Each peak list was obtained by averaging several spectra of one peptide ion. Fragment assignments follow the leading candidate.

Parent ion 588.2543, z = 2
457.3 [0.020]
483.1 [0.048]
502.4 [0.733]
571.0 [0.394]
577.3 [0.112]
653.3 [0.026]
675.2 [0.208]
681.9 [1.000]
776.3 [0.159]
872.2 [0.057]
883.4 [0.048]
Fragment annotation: b5-H2O (483.1) | y8 2+ (502.4) | y5-H3PO4 (577.3) | y5 (675.2) | y6 (776.3) | y7-H2O (872.2)
Peptide: TALNTS[Phospho]VDM[Oxidation]K
How sure: 85%
Alternatives: something else, 15%
Mods: phosphorylation on S6 and oxidation on M9
Bonds covered: 3 of 9
Stretches of unproven order: T1-A2, L3-N4, S6-K10

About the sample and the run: The sample material stems from Plasmodium falciparum. The fragments were produced by CID. Fragment masses are of low resolution, good to about 0.5 m/z.